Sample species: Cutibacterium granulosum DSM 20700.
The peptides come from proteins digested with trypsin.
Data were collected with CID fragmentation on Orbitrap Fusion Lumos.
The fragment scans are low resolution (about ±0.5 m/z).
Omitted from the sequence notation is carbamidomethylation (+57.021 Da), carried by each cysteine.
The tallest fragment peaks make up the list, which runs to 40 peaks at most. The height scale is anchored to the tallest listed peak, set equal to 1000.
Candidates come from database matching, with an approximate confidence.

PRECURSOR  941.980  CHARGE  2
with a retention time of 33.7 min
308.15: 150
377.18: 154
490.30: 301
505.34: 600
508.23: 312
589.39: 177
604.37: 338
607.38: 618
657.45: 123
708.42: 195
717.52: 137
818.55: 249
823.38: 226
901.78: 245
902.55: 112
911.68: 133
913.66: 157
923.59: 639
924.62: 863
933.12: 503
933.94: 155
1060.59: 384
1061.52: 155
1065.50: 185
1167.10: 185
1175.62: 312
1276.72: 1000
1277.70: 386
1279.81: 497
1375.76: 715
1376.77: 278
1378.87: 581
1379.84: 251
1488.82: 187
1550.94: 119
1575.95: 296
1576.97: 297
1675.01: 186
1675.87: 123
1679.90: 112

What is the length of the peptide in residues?
It contains 18 residues.

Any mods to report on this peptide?
No, nothing to report.

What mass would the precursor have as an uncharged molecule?
1881.945 Da, which is the difference m/z − 1.00728 multiplied by 2.

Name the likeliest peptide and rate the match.
  AHVSIVTDNQTLVGDEGK [near certain, 99%]

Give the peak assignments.
- b3, 308.15
- b4-H2O, 377.18
- b5-H2O, 490.30
- y5, 505.34
- b5, 508.23
- b6-H2O, 589.39
- y6, 604.37
- b6, 607.38
- b7, 708.42
- y7, 717.52
- y8, 818.55
- b8, 823.38
- precursor-H2O(2+), 933.12
- y10, 1060.59
- y10+i, 1061.52
- b10, 1065.50
- y11, 1175.62
- y12, 1276.72
- y12+i, 1277.70
- b12, 1279.81
- y13, 1375.76
- y13+i, 1376.77
- b13, 1378.87
- b13+i, 1379.84
- y14, 1488.82
- b15, 1550.94
- y15, 1575.95
- y15+i, 1576.97
- y16, 1675.01
- y16+i, 1675.87
- b16, 1679.90

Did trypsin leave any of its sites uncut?
None present.

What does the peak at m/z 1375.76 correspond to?
The peak at m/z 1375.76 is the ion y13, which here means the last 13 residues (VTDNQTLVGDEGK), charge 1+.